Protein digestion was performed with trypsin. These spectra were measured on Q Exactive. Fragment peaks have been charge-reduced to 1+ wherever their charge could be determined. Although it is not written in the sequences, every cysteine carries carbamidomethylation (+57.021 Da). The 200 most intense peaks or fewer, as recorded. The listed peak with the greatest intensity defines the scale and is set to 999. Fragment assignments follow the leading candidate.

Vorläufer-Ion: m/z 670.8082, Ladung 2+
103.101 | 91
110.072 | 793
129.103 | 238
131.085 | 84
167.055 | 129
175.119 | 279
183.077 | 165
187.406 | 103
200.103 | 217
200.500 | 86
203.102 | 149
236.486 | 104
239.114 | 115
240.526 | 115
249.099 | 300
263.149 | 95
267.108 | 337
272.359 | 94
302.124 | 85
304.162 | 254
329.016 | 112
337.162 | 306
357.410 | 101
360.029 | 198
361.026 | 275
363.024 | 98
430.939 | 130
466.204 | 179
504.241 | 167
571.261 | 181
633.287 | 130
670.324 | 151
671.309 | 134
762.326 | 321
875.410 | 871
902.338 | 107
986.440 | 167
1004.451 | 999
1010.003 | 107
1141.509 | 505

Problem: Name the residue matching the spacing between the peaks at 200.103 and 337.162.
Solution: It works out to 137.059, which fits histidine (H) (residue mass 137.059).

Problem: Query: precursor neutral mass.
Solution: First m/z − 1.00728, then × 2: 1339.602 Da.

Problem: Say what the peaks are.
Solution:
110.072	imm(H)
175.119	y1
183.077	b2-NH3
200.103	b2
239.114	internal HE-CO
249.099	internal HE-H2O
267.108	internal HE
304.162	y2
337.162	b3
466.204	b4
504.241	y4
571.261	y9^2+
633.287	y5
762.326	y6
875.410	y7
986.440	y8-H2O
1004.451	y8
1141.509	y9

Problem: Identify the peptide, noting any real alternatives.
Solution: AQHELEEAEER (prob. 0.99)

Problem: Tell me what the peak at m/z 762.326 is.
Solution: The identity of the m/z 762.326 peak is y6: the last 6 residues (EEAEER), charge 1+.